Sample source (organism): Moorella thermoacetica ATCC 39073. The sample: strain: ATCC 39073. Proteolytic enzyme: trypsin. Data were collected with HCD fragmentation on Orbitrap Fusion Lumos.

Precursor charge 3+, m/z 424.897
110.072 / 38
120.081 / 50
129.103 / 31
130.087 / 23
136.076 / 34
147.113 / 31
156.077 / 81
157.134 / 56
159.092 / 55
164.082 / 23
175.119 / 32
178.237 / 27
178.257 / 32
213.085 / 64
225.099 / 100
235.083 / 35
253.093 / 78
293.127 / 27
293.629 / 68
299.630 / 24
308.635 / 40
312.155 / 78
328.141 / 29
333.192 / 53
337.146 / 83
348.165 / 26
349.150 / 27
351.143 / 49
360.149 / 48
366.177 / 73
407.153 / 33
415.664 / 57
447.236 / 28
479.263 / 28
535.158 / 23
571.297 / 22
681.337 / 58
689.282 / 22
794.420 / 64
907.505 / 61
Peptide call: IDHLLSFNWK
Conf.: 99%
Modifications: none
Molecular formula: C61H89N15O15
Theoretical neutral mass: 1271.6663 Da
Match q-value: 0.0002
Order not fixed by the main ion series: I1-H3, S6-F7
Explained peaks: y1 147.113 | y2 333.192 | y3 447.236 | y5 681.337 | y6 794.420 | y7 907.505 | b3 366.177 | b4 479.263 | y1-H2O 129.103 | y1-NH3 130.087 | y9-H2O++ 571.297 | b3-H2O 348.165 | SFN internal 349.150 | imm(H) 110.072 | imm(F) 120.081 | imm(W) 159.092